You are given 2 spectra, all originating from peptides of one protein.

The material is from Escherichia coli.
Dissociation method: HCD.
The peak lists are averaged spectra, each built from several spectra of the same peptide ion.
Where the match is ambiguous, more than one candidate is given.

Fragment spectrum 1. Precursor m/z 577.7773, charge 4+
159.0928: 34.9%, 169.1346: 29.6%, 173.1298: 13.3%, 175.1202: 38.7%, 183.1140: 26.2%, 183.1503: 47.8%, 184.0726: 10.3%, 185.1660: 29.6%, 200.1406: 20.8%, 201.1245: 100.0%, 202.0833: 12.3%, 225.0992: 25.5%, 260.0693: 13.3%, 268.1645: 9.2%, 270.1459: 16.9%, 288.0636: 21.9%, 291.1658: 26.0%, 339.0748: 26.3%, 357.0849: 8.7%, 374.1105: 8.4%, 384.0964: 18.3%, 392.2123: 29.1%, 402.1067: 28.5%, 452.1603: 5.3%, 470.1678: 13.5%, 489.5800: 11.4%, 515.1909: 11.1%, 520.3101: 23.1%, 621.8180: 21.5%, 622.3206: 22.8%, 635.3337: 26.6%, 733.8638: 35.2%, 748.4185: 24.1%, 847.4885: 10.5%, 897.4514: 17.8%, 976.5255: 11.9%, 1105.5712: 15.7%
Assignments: internal-SN-H2O = 184.0726, internal-SN = 202.0833, internal-SH = 225.0992, a3+ = 260.0693, b3+ = 288.0636, y3+ = 291.1658, a4+ = 374.1105, b4-H2O+ = 384.0964, y4+ = 392.2123, b4+ = 402.1067, y13+++ = 489.5800, b5+ = 515.1909, y5+ = 520.3101, y11++ = 621.8180, y11++ isotope = 622.3206, y6+ = 635.3337, y13++ = 733.8638, y7+ = 748.4185, y8+ = 847.4885, y16++ = 897.4514, y9+ = 976.5255, y10+ = 1105.5712
Best candidate: C[Pyro-carbamidomethyl]GSNIDLVSHHEEVLDKTSGK
Reliability: 99%

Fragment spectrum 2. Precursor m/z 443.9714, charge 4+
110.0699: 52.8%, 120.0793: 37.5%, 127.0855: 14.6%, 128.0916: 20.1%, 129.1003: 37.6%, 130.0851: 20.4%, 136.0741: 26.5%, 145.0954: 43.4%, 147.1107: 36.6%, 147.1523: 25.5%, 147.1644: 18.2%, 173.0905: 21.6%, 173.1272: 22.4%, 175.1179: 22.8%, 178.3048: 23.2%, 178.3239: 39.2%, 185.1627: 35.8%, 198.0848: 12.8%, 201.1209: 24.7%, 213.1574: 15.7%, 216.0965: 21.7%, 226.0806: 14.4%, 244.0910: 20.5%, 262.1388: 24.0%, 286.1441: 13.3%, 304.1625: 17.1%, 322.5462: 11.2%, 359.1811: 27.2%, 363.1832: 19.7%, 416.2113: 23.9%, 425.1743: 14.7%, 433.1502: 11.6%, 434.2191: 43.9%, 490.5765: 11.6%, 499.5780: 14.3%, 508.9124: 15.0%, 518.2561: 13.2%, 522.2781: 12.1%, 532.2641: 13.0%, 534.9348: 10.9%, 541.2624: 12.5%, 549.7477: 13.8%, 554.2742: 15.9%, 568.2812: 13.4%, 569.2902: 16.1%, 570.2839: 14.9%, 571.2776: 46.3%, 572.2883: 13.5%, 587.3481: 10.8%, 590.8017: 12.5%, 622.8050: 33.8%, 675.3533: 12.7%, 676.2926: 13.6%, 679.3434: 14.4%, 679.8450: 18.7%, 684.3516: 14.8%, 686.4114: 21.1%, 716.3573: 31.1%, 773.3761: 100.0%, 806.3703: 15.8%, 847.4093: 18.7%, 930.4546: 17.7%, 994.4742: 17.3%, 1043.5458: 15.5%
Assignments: immonium H = 110.0699, y1-H2O+ = 129.1003, y1-NH3+ = 130.0851, immonium Y = 136.0741, a2+ = 145.0954, y1+ = 147.1107, b2+ = 173.0905, y2+ = 262.1388, y5++ = 286.1441, y3+ = 363.1832, y4-H2O+ = 416.2113, internal-HATD = 425.1743, y4+ = 434.2191, y9-CH4SO++ = 522.2781, y9++ = 554.2742, y5+ = 571.2776, y5+ isotope = 572.2883, y10-CH4SO++ = 590.8017, y10++ = 622.8050, y11++ = 679.3434, y11++ isotope = 679.8450, y6+ = 684.3516, y7+ = 847.4093, y8-CH4SO+ = 930.4546, y8+ = 994.4742, y9-CH4SO+ = 1043.5458
Best candidate: ATNELHLM[Oxidation]YLHATDK
Reliability: 99%

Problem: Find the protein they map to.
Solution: Bifunctional glutathionylspermidine synthetase/amidase (gss, P0AES0).

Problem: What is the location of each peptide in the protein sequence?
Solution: ATNELHLMYLHATDK (266-280), CGSNIDLVSHHEEVLDKTSGK (539-559).

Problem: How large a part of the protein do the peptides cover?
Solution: Together they cover 36 out of 619 residues (6%).